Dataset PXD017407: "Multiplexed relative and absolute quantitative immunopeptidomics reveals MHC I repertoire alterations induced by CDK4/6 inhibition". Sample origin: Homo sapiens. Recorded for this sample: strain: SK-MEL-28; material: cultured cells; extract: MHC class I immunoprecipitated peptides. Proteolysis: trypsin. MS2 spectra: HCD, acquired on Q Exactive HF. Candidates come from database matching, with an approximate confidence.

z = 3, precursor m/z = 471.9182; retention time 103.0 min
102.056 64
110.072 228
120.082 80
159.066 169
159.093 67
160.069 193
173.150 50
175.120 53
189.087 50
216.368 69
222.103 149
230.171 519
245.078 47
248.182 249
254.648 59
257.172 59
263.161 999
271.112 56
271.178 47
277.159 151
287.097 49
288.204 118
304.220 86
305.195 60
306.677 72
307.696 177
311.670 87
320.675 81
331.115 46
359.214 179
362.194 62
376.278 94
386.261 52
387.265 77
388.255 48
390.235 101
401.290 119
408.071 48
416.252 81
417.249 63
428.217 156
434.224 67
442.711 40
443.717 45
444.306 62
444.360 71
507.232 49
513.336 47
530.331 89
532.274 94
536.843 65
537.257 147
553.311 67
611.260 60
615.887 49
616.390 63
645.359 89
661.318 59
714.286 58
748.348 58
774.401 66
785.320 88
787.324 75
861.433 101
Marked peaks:
ion	m/z
intact tag	230.17
H immonium	110.07
b2^2	277.16
y3	401.29
y2	288.20
y7	861.43
y5	645.36
y4	530.33
b3-18^2	311.67
b3^2	320.68
b1	416.25
W immonium	159.09
b2	553.31
y6	774.40
E immonium	102.06
b6^2	507.23
a1	388.26
y2-17	271.18
b5^2	442.71
Possible sequences: {"(tmt)-WHSEDEIRI": "99%"}
Mass error: +5.4 ppm; Matched intensity: 31%; Bonds covered: 7 of 8; Protein's organism: Homo sapiens; Observed mass: 1412.733 Da; Cleavage: one end was not made by the enzyme